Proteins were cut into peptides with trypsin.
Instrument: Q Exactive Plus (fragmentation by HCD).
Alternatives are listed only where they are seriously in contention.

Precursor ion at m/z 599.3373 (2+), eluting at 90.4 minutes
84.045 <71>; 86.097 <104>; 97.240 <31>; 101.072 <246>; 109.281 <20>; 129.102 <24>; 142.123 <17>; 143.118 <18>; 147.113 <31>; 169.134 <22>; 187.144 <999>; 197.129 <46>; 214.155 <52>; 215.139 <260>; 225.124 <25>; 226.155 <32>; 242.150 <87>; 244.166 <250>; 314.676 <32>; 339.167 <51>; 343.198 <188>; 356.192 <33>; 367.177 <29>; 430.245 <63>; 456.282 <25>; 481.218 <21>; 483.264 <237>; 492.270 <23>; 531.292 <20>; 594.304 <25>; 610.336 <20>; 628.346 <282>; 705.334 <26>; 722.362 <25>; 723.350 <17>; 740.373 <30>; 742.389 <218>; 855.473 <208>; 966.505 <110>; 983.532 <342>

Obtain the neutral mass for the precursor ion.
First m/z − 1.00728, then × 2: 1196.660 Da.

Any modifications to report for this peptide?
No, none to report.

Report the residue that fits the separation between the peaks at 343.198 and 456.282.
Difference 113.084, in line with leucine or isoleucine (L/I) (residue mass 113.084).

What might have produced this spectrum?
TIQLNPTWPK - high, 99%

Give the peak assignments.
187.144  a2
983.532  y8
628.346  y5
215.139  b2
244.166  y2
101.072  immonium Q
483.264  y8-H2O++
742.389  y6
855.473  y7
343.198  b3
966.505  y8-NH3
86.097  immonium L/I
242.150  internal IQ
84.045  immonium Q-NH3
430.245  y3
214.155  internal IQ-CO
197.129  b2-H2O
356.192  internal QLN
314.676  y5++
226.155  y2-H2O
147.113  y1
456.282  b4
129.102  y1-H2O
492.270  y8++
531.292  y4
610.336  y5-H2O

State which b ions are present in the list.
b2, b3 and b4.

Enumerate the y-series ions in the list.
y1, y2, y3, y4, y5, y6, y7 and y8.

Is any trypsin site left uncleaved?
There are none.

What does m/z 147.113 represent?
mz=147.113; ion=y1; description=the last residue (K), charge 1+